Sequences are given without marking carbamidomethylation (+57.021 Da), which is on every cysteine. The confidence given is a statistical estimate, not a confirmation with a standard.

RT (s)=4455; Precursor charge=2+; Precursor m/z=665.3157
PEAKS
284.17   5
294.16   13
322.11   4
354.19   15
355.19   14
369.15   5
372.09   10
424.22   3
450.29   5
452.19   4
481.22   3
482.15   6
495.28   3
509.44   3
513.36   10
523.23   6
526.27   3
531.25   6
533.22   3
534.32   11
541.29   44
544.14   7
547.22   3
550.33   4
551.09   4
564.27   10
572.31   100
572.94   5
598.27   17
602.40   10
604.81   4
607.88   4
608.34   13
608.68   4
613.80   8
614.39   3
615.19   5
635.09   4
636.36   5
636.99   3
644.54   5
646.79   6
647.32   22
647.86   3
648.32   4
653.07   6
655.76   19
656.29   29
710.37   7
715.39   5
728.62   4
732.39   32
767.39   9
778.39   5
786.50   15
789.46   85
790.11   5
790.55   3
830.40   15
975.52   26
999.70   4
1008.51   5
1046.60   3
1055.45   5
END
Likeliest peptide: DAPAWGPNAQFR
Confidence: 0.98
Next best: none
Theoretical neutral mass: 1328.6262 Da
Precursor error: -7.0 ppm
Explained intensity: 56%
Bonds covered: 8 of 11
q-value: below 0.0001
Protein match: NAD-dependent epimerase/dehydratase domain-containing protein (AB1Y20_001196, A0AB34K807)
Position in protein: 656-667
Observed mass: 1328.617 Da
What each peak is: 284.17 (b3); 322.11 (y2); 355.19 (b4); 450.29 (y3); 513.36 (a5); 523.23 (b5-18); 541.29 (b5); 572.31 (y10^2); 598.27 (b6); 607.88 (y11^2); 656.29 (p-18^2); 715.39 (y6-17); 732.39 (y6); 789.46 (y7); 975.52 (y8); 1008.51 (b10); 1046.60 (y9)

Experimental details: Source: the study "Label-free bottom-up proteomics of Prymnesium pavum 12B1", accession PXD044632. Sampled organism(s): Prymnesium parvum. Experimental condition: strain: 12B1; material: lyophilized cell pellet; extract: tryptic peptides (urea/SDS lysate). The protease here was trypsin. The fragmentation method was CID, and the measurements were made on Orbitrap Fusion. MS2 resolution: low (0.5 m/z tolerance).